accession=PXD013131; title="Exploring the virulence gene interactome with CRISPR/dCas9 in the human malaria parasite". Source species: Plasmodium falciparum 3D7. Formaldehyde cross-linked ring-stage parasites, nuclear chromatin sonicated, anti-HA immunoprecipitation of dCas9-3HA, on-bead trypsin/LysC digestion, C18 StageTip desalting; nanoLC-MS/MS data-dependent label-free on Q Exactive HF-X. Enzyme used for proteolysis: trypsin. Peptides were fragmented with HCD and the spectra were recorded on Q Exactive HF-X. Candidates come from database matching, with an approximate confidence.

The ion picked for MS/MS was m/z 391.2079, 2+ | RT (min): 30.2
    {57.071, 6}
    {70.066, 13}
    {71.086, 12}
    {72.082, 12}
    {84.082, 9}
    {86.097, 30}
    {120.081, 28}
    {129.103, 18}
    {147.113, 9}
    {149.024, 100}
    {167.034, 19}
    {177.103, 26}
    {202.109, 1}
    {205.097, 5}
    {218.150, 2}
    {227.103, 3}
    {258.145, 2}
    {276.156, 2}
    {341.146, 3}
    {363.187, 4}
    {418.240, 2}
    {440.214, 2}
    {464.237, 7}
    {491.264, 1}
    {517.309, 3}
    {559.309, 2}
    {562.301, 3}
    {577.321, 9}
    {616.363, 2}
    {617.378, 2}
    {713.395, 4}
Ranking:
- GFLTSEK, confident
Modifications: none
Chemical formula: C35H56N8O12
Precursor mass error: -0.7 ppm
Backbone bonds with an ion: 5 of 6
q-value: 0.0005
Organism: Plasmodium falciparum
Precursor neutral mass: 780.401 Da
Order taken from the database: G1-F2
Labelled peaks:
L/I immonium	86.097
F immonium	120.081
a2	177.103
y1-H2O	129.103
y1	147.113
K-NH3 immonium	84.082
y5	577.321
y4	464.237
b2	205.097
y3	363.187
y5-H2O	559.309
y2	276.156
y2-H2O	258.145